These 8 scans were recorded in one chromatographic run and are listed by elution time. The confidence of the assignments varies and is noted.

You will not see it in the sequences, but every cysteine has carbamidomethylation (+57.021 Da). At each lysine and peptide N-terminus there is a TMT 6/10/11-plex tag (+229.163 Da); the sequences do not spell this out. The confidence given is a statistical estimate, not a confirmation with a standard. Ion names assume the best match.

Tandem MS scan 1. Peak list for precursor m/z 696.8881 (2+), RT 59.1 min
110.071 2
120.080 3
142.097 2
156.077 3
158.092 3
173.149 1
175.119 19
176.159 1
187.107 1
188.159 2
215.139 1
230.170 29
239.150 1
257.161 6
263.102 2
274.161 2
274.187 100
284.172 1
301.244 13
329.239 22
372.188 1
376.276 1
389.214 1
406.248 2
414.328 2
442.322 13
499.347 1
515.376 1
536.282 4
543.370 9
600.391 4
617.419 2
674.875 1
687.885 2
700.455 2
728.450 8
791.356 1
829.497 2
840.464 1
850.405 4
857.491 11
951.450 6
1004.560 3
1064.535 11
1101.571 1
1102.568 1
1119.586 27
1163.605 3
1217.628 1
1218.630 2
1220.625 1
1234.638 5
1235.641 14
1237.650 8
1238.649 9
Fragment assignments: 274.187 (y2); 230.170 (tag ion); 1119.586 (b8); 329.239 (b1); 175.119 (y1); 301.244 (a1); 442.322 (b2); 857.491 (b6); 1064.535 (y9); 543.370 (b3); 728.450 (b5); 257.161 (y2-17); 951.450 (y8); 600.391 (b4); 850.405 (y7); 536.282 (y4); 120.080 (immonium F); 158.092 (y1-17); 1004.560 (b7); 700.455 (a5); 829.497 (a6); 414.328 (a2); 687.885 (parent-18^2+); 263.102 (FD internal); 389.214 (y3); 1102.568 (b8-17); 372.188 (y3-17); 215.139 (LT internal); 1101.571 (b8-18); 515.376 (a3); 840.464 (b6-17)
Possible identities:
#1 VLTGQEFDVR (confidence 99%)
Modified residues: only the fixed ones
Molecular formula: C59[13C]4H102N15[15N]O19
Bonds covered: 9 of 9

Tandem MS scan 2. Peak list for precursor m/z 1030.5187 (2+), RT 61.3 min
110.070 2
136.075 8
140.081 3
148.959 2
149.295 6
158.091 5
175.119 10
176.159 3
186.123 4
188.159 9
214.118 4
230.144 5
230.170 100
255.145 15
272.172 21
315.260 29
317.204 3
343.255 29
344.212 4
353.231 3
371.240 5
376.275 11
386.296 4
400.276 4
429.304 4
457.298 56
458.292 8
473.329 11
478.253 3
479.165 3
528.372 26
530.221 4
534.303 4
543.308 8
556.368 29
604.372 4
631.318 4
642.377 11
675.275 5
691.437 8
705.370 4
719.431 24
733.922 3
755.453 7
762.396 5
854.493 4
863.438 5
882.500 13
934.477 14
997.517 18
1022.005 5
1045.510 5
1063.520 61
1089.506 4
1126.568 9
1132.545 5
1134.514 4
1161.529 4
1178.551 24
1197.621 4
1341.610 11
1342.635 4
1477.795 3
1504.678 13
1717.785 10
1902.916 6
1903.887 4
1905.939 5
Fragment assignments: 230.170 (tag ion); 1063.520 (y10); 457.298 (b2); 556.368 (b3); 343.255 (b1); 315.260 (a1); 528.372 (a3); 1178.551 (y11); 719.431 (b4); 272.172 (y2); 997.517 (b6); 255.145 (y2-17); 934.477 (y9); 882.500 (b5); 1504.678 (y13); 1341.610 (y12); 175.119 (y1); 1717.785 (y15); 1126.568 (b7); 136.075 (immonium Y); 691.437 (a4); 762.396 (y7); 371.240 (y3); 863.438 (y8); 1022.005 (parent-17^2+); 158.091 (y1-17); 1045.510 (y10-18); 534.303 (y4); 1197.621 (b8); 214.118 (NV internal); 705.370 (y6); 1161.529 (y11-17); 186.123 (NV-28 internal); 429.304 (a2); 631.318 (y5-17); 353.231 (y3-18)
Possible identities:
#1 INVYYN(+0.98)EATGGNYVPR (confidence 99%)
Modified residues: deamidation on N6
Molecular formula: C90[13C]4H139N22[15N]O29
Bonds covered: 14 of 15

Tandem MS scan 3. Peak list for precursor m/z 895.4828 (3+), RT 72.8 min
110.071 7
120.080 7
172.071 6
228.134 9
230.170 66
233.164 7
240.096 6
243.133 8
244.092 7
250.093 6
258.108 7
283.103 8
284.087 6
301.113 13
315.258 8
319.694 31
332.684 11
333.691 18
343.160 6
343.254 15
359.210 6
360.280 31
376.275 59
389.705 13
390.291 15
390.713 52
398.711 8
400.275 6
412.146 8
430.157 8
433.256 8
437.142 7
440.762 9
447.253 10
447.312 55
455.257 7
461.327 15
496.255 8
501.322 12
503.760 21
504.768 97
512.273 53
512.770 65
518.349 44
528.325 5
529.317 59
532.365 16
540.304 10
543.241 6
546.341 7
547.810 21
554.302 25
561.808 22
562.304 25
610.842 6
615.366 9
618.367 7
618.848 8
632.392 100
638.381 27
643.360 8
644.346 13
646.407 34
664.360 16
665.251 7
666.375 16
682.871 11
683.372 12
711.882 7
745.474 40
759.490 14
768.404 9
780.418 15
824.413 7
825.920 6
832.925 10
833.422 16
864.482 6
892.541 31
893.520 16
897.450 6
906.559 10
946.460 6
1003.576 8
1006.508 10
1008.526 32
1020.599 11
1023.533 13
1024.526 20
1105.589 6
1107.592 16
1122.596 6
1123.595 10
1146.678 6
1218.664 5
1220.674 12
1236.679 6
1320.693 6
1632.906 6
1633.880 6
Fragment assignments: -
Possible identities: no confident match

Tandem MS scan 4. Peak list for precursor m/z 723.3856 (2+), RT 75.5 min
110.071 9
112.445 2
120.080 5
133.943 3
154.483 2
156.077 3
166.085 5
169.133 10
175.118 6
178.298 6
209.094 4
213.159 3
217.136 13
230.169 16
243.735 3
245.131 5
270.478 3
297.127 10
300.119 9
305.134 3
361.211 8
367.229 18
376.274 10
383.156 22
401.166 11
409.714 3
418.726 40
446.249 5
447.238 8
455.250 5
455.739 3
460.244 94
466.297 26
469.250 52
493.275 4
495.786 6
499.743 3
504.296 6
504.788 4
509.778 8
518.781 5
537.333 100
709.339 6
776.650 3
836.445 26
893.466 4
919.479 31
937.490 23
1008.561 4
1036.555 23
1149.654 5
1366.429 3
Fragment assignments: 537.333 (b3); 460.244 (b7-18^2+); 469.250 (b7^2+); 418.726 (b6^2+); 919.479 (b7-18); 466.297 (b2); 836.445 (b6); 1036.555 (b8); 937.490 (b7); 367.229 (b1); 230.169 (tag ion); 217.136 (LM-28 internal); 401.166 (PSDT internal); 297.127 (y2); 110.071 (immonium H); 300.119 (PSD internal); 509.778 (b8-18^2+); 361.211 (b5^2+); 245.131 (LM internal); 120.080 (immonium F); 518.781 (b8^2+); 166.085 (y1); 1149.654 (b9); 1008.561 (a8); 409.714 (b6-18^2+); 213.159 (VL internal)
Possible identities:
#1 HVAPSDTVLMF (confidence 99%)
Modified residues: only the fixed ones
Molecular formula: C63[13C]4H105N14[15N]O18S
Bonds covered: 9 of 10

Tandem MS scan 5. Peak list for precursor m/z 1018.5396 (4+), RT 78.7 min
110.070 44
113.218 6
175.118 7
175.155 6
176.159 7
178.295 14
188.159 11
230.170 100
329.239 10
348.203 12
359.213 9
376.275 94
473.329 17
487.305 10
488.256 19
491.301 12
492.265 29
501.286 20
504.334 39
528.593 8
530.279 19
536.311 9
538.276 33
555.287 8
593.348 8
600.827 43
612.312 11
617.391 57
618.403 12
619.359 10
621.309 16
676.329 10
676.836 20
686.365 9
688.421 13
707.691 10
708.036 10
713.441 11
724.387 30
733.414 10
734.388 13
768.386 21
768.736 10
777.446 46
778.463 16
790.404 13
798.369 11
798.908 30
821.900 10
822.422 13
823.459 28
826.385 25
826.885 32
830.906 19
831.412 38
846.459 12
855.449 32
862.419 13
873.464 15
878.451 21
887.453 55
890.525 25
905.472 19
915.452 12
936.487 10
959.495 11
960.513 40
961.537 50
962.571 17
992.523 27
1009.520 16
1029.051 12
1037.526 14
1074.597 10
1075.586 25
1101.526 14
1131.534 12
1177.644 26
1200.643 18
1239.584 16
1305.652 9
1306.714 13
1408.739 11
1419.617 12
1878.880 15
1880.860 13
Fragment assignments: 230.170 (tag ion); 376.275 (y1); 887.453 (b11^2+); 777.446 (y4); 110.070 (immonium H); 600.827 (b6^2+); 504.334 (y2); 831.412 (b10^2+ M+1); 992.523 (b13^2+); 1177.644 (y8); 890.525 (y5); 878.451 (b11-18^2+); 768.386 (y11^2+); 488.256 (b2); 830.906 (b10^2+); 1200.643 (b6); 348.203 (PLH internal); 707.691 (b14^3+); 821.900 (b10-18^2+); 487.305 (y2-17); 359.213 (b1); 536.311 (b5^2+)
Possible identities:
#1 EEPKEEPM(+15.99)ESIPLHLSLTETQSEALCLQK isolated at M+1 (confidence 95%)
Modified residues: oxidation on M8
Molecular formula: C168[13C]12H296N39[15N]3O59S2
Bonds covered: 14 of 28

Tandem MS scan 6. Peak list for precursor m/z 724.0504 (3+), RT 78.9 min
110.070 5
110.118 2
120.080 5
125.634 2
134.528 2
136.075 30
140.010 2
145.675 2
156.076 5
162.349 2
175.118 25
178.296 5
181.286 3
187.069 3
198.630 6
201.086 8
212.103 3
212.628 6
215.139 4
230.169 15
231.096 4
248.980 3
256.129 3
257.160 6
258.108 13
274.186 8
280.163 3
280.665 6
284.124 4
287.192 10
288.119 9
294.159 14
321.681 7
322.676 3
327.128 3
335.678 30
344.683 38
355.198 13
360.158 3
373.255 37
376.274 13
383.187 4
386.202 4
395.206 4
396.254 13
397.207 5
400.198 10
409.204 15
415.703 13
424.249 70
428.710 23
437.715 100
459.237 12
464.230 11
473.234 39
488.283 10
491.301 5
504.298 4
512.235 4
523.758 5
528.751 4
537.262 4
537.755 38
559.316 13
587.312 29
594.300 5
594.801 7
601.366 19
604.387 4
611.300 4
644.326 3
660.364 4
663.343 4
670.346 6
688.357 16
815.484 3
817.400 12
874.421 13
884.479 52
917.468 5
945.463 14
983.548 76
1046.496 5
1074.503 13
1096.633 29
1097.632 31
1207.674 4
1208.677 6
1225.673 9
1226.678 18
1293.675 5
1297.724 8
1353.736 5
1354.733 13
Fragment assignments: 437.715 (b6^2+); 983.548 (y9); 424.249 (b2); 884.479 (y8); 473.234 (b7^2+); 344.683 (b4^2+); 537.755 (b8^2+); 373.255 (y3); 1097.632 (y10 M+1); 335.678 (b4-18^2+); 136.075 (immonium Y); 1096.633 (y10); 587.312 (b3); 175.118 (y1); 428.710 (b6-18^2+); 601.366 (y5); 688.357 (b4); 409.204 (b5^2+); 230.169 (tag ion); 294.159 (b3^2+); 945.463 (b7); 559.316 (a3); 1074.503 (b8); 874.421 (b6); 258.108 (EGA internal); 396.254 (a2); 817.400 (b5); 464.230 (b7-18^2+); 400.198 (b5-18^2+); 287.192 (b1); 488.283 (y4); 288.119 (TEG internal); 1225.673 (y11); 201.086 (AE internal); 274.186 (y2); 594.801 (b9^2+ M+1); 670.346 (b4-18); 257.160 (y2-17); 212.628 (b2^2+); 110.070 (immonium H); 917.468 (a7); 594.300 (b9^2+); 1353.736 (y13); 397.207 (LVDS(-18.01) internal); 660.364 (a4); 231.096 (TE internal); 1207.674 (y11-18); 528.751 (b8-18^2+); 284.124 (VDS(-18.01) internal); 187.069 (EG internal)
Possible identities:
#1 GHYTEGAELVDS(-18.01)VLDVVR (confidence 55%)
#2 GHYTEGAELVD(-18.01)SVLDVVR (confidence 35%)
These differ only in where the modification sits.

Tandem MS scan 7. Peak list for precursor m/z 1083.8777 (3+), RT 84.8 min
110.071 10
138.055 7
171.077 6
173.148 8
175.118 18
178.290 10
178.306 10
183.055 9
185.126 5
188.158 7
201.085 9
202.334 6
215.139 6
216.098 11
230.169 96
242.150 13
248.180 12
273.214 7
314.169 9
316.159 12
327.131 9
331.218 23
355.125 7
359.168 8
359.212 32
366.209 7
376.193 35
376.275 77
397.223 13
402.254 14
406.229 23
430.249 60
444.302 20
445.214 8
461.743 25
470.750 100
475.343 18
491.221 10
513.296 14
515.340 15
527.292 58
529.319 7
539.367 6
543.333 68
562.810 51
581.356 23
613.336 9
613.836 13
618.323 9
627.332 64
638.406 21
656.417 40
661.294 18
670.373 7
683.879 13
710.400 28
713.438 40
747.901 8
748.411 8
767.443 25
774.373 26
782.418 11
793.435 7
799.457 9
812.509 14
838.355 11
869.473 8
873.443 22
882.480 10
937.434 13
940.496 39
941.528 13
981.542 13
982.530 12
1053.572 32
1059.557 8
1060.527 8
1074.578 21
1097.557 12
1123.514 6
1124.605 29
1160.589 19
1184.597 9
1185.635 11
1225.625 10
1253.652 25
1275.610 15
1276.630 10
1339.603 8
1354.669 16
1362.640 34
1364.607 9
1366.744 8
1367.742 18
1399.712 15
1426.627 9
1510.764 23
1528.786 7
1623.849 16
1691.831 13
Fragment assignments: 470.750 (b6^2+); 230.169 (tag ion); 627.332 (b9^2+); 527.292 (b7^2+); 562.810 (b8^2+); 940.496 (b6); 376.193 (y3); 1362.640 (y13-64); 1053.572 (b7); 1124.605 (b8); 710.400 (b4); 774.373 (y7-64); 1253.652 (b9); 461.743 (b6-18^2+); 406.229 (b5^2+); 581.356 (b3); 331.218 (b1); 873.443 (y8-64); 444.302 (b2); 1160.589 (y11-64); 661.294 (y12-18^2+); 1367.742 (b10 M+1); 175.118 (y1); 1275.610 (y12-64); 683.879 (b10^2+); 397.223 (b5-18^2+); 937.434 (y8); 782.418 (b12-18^2+); 110.071 (immonium H); 491.221 (y4); 618.323 (b9-18^2+); 1426.627 (y13); 314.169 (ELA internal); 1366.744 (b10); 747.901 (b11^2+); 1339.603 (y12); 359.168 (y3-17); 793.435 (b5-18)
Possible identities:
#1 TLHETELAELQSQISDTSVVLSM(+15.99)DNSR isolated at M+1 (confidence 99%)
Modified residues: oxidation on M23
Molecular formula: C132[13C]4H227N36[15N]O52S
Bonds covered: 17 of 26

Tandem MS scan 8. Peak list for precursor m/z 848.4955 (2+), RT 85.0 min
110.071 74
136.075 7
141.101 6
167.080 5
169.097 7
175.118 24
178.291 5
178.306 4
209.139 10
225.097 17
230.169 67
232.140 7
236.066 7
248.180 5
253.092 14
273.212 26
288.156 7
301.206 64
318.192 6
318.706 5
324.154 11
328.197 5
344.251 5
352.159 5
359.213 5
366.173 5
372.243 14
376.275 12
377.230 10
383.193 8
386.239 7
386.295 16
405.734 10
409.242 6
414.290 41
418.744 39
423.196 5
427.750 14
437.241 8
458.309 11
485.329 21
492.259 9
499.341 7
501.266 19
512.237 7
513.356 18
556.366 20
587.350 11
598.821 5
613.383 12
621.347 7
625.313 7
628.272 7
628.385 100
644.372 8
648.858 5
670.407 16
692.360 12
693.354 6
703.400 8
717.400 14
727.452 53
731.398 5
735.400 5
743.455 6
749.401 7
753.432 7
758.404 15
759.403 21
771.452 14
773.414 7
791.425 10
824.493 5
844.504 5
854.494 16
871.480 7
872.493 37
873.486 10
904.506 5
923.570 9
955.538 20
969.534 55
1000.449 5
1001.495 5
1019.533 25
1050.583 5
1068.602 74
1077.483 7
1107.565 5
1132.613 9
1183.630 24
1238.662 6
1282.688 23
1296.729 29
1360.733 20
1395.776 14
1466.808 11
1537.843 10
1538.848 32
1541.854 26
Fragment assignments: 628.385 (b4); 1068.602 (y10); 230.169 (tag ion); 301.206 (b1); 969.534 (y9); 727.452 (b5); 414.290 (b2); 273.212 (a1); 1183.630 (y11); 175.118 (y1); 1282.688 (y12); 513.356 (b3); 386.295 (a2); 1395.776 (y13); 458.309 (y4); 587.350 (y5); 923.570 (b7); 383.193 (PVGE internal); 232.140 (y2); 773.414 (y7); 625.313 (PVGEEL internal); 512.237 (PVGEE internal); 328.197 (y3-17); 1050.583 (y10-18)
Possible identities:
#1 AIVDVPVGEELLGR (confidence 99%)
Modified residues: only the fixed ones
Molecular formula: C73[13C]4H131N18[15N]O23
Bonds covered: 10 of 13

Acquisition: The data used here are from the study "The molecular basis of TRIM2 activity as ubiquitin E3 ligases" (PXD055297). Species in the dataset: Homo sapiens and Mus musculus. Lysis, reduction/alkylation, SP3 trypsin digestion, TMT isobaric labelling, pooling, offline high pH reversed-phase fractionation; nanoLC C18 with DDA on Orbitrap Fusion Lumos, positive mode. Sample details: method: TMT isobaric labelling, high pH reversed-phase fractionation, nanoLC-MS/MS DDA; fraction: fraction 11. Digest: trypsin. Precursors were fragmented using HCD.